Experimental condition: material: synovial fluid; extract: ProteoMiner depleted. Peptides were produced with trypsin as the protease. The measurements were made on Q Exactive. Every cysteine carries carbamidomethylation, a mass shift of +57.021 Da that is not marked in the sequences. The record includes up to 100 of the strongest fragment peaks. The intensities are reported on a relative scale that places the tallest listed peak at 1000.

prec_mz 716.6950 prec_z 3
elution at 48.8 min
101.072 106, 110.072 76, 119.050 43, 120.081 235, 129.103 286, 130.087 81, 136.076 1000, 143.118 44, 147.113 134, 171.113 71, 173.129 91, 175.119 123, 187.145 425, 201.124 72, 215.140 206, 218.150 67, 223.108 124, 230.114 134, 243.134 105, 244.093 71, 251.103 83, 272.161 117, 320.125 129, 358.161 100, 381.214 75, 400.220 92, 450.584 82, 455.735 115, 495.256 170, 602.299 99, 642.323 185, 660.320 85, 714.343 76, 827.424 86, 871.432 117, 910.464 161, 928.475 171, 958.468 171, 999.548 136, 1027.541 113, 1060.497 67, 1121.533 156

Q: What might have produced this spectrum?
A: IEEREGITVYSTQFGGYAK (very strong, 99%)

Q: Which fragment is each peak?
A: imm. Q = 101.072 | imm. F = 120.081 | y1-H2O = 129.103 | y1-NH3 = 130.087 | imm. Y = 136.076 | GI-CO internal = 143.118 | y1 = 147.113 | GI internal = 171.113 | y2-NH3 = 201.124 | a2 = 215.140 | y2 = 218.150 | YS-CO internal = 223.108 | TQ internal = 230.114 | b2 = 243.134 | YS internal = 251.103 | GIT internal = 272.161 | y3 = 381.214 | b8-H2O++ = 455.735 | y5 = 495.256 | y6 = 642.323 | b6 = 714.343 | b7 = 827.424 | y8 = 871.432 | b8-H2O = 910.464 | b8 = 928.475 | y9 = 958.468 | a9 = 999.548 | b9 = 1027.541 | y10 = 1121.533

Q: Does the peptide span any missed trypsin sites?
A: 1 missed: after R4.

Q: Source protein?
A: Heme-binding protein 1 (HEBP1, A0A9L0RVR8), residues 170 to 188.

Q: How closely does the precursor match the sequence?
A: Compared with the calculated m/z (716.6918), the error amounts to +4.5 ppm.